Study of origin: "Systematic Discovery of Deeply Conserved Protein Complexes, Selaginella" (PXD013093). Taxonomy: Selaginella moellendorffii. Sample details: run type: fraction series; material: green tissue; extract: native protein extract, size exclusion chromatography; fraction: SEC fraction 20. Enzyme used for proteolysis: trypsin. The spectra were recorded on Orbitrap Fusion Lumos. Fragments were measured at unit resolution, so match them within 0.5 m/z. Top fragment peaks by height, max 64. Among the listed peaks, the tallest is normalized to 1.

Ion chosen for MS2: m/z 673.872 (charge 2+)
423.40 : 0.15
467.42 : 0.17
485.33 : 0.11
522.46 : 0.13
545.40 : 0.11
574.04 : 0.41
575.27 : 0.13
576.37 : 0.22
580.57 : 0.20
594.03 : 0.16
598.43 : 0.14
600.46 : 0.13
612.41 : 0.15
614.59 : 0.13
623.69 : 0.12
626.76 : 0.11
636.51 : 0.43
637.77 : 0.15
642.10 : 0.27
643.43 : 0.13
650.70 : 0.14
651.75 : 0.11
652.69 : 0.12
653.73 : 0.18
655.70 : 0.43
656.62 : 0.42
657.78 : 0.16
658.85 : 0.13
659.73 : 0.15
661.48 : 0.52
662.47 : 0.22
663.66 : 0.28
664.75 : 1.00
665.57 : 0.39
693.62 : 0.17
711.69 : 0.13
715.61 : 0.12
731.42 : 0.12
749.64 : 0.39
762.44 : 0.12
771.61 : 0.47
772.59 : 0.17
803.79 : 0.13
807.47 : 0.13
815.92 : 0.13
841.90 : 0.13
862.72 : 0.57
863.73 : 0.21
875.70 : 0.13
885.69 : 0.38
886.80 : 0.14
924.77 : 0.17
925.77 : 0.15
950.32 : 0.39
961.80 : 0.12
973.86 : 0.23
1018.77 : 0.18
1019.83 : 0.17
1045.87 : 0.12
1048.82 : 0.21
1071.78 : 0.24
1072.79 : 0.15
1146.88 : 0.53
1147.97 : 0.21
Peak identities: y3+ at 423.40, y4+ at 522.46, y5+ at 636.51, y6+ at 749.64, y7+ at 862.72, y8+ at 961.80, y9+ at 1018.77, y11+ at 1146.88, y11++ at 574.04, y12++ at 623.69, b8+ at 711.69, b10+ at 924.77, b11+ at 1071.78, b6-H2O+ at 467.42, b7-H2O+ at 580.57, b8-H2O+ at 693.62, precursor-H2O++ at 664.75, y7+ isotope at 863.73, y11+ isotope at 1147.97
Proposed sequence: TVGAGVILNVM(ox)KE
Conf.: 0.99
Not ruled out: none in contention
Mods: oxidation on M11 | Chemical formula: C58H103N15O19S | Calculated mass: 1345.7275 Da | Bond coverage: 10 of 12 | Precursor neutral mass: 1345.729 Da | Order not shown by the fragments: G3-A4, K12-E13